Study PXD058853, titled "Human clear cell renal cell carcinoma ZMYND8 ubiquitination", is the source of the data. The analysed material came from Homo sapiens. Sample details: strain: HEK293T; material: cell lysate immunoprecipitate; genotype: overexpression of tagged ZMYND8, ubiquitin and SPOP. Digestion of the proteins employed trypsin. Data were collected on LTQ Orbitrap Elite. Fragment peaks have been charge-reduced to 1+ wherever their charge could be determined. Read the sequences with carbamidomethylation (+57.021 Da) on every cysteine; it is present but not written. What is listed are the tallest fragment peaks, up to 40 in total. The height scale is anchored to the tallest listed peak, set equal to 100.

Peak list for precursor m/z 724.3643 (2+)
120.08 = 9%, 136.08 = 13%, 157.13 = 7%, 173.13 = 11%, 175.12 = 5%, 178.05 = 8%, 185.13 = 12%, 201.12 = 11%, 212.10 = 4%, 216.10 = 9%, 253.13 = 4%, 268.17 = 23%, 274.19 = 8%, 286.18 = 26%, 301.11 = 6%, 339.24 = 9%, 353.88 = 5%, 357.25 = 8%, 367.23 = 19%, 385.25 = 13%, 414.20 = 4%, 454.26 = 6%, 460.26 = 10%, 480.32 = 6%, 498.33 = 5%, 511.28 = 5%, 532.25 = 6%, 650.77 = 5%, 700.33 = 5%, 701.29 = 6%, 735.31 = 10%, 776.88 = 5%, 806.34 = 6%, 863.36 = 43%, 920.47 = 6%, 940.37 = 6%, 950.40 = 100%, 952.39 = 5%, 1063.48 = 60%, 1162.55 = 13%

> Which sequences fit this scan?
LATVLSGACDGEVR (confidence 99%)

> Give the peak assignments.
{"a2": 157.13, "int TV-CO": 173.13, "y1": 175.12, "b2": 185.13, "int TV": 201.12, "int SGA": 216.10, "b3-H2O": 268.17, "y2": 274.19, "b3": 286.18, "a4": 357.25, "b4-H2O": 367.23, "b4": 385.25, "y4": 460.26, "b5-H2O": 480.32, "b5": 498.33, "y10^2": 532.25, "y6": 735.31, "y7": 806.34, "y8": 863.36, "y9": 950.40, "y10": 1063.48, "y11": 1162.55}